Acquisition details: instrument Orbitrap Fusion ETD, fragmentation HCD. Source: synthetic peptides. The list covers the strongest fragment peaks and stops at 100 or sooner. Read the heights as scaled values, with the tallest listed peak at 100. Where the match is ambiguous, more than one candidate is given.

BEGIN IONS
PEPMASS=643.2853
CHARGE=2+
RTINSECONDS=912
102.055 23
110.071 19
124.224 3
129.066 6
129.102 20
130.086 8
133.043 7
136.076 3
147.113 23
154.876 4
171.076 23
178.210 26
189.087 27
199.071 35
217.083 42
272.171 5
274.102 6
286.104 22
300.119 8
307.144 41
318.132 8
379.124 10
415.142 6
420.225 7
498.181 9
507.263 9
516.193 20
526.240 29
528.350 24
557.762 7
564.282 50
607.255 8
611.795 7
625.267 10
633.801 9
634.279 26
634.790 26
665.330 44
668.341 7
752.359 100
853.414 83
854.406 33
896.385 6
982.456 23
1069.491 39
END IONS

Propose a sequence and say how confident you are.
* ESSETSTGSLC[Carbamidomethyl]K [99%]

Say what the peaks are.
- y7, 752.36
- y8, 853.41
- y5, 564.28
- y6, 665.33
- b2, 217.08
- y2, 307.14
- y10, 1069.49
- b2-18, 199.07
- y8 M+1, 854.41
- y10-18^2+, 526.24
- a2, 189.09
- precursor-18^2+, 634.28
- precursor-18^2+ M+1, 634.79
- y9, 982.46
- a1, 102.06
- y1, 147.11
- b3-18, 286.10
- b5-18, 516.19
- y1-18, 129.10
- y4, 507.26
- int(SET-18), 300.12
- y1-17, 130.09
- int(SET), 318.13
- imm. C(cam), 133.04
- y3, 420.23
- b4-18, 415.14

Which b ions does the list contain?
b2.

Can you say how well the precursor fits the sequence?
The calculated value is m/z 643.2825, and the resulting error is +4.4 ppm.

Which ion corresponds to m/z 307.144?
m/z 307.144 = y2; the last 2 residues (CK), charge 1+.

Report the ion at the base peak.
m/z 752.359 represents y7, namely the last 7 residues (STGSLCK), charge 1+.